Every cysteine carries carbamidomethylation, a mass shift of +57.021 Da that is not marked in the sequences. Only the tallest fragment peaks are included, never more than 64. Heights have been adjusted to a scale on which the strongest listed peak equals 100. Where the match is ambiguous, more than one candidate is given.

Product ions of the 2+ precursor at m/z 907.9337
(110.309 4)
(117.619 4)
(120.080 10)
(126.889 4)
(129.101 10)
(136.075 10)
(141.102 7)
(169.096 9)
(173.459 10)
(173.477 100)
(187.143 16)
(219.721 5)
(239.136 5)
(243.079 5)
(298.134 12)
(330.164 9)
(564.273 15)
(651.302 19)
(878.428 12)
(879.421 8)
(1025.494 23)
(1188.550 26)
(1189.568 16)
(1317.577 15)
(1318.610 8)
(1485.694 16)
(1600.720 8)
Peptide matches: {"TLDPAEYFNLSPEYR": "99%"}
Calculated monoisotopic mass: 1813.8523 Da
Matched intensity: 50%
Bonds covered: 8 of 14
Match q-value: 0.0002
Residues whose order the peaks leave open: T1-L2, P4-A5, N9-L10, P12-R15
Peaks accounted for:
120.080: Imm-F
136.075: Imm-Y
141.102: int. PA-28
169.096: int. PA
187.143: a2
330.164: b3
564.273: y4
651.302: y5
878.428: y7
1025.494: y8
1188.550: y9
1317.577: y10
1485.694: y12
1600.720: y13

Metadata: Organism of origin: Labeo rohita. Cleavage enzyme: trypsin. Fragmentation: HCD; instrument: Orbitrap Fusion.